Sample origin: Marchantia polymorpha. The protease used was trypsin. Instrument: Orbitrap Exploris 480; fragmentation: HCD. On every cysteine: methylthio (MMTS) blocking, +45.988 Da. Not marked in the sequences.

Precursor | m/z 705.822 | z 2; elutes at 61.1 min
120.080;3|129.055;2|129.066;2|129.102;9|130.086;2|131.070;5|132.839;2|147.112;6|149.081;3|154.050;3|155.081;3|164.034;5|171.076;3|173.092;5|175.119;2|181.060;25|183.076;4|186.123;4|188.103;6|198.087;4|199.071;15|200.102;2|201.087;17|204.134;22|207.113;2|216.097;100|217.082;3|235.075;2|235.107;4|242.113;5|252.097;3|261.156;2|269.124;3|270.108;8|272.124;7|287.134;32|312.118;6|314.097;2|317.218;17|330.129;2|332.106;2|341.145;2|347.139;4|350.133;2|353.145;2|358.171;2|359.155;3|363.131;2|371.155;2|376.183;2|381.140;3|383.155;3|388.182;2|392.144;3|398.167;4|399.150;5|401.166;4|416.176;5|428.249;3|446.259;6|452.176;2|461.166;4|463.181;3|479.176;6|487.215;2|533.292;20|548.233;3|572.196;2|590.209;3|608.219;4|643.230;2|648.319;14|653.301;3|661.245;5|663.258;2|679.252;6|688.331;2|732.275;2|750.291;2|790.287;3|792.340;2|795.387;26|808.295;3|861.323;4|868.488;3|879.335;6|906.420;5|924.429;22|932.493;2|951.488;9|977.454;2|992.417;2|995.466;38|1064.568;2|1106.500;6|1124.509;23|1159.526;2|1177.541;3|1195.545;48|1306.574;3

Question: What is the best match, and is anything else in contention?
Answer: SQAEAEFDSEIGK
Posterior probability: 99%
Competing matches: none

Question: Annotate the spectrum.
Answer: {"216.097": "b2", "1195.545": "y11", "995.466": "y9", "287.134": "b3", "795.387": "y7", "1124.509": "y10", "204.134": "y2", "924.429": "y8", "533.292": "y5", "317.218": "y3", "201.087": "int AE", "199.071": "b2-NH3", "648.319": "y6", "129.102": "y1-H2O", "270.108": "b3-NH3", "272.124": "int AEA", "188.103": "a2", "312.118": "int EAE-H2O", "1106.500": "y10-H2O", "147.112": "y1", "479.176": "int EFDS", "446.259": "y4", "173.092": "int AE-CO", "399.150": "b4-NH3", "416.176": "b4", "906.420": "y8-H2O", "198.087": "b2-H2O", "401.166": "int AEAE", "186.123": "y2-H2O", "398.167": "b4-H2O", "183.076": "int AE-H2O", "861.323": "b8-NH3", "463.181": "int AEFD", "392.144": "int EFD", "120.080": "immonium F", "428.249": "y4-H2O", "269.124": "b3-H2O", "217.082": "int SE", "653.301": "y12-H2O²⁺", "1177.541": "y11-H2O", "1306.574": "y12-NH3", "130.086": "y1-NH3", "388.182": "a4", "332.106": "int DSE", "330.129": "int EAE", "350.133": "int FDS", "977.454": "y9-H2O", "314.097": "int DSE-H2O", "487.215": "b5", "200.102": "int QA"}

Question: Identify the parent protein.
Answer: S1 motif domain-containing protein (Mp_1g12810, A0AAF6APH8), residues 78 to 90 (shared; other genes: 1).

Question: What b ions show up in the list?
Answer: b2, b3, b4 and b5.

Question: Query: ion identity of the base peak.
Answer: At m/z 216.097 the ion is b2, which denotes the first 2 residues (SQ), charge 1+.

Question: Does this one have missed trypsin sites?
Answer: None present.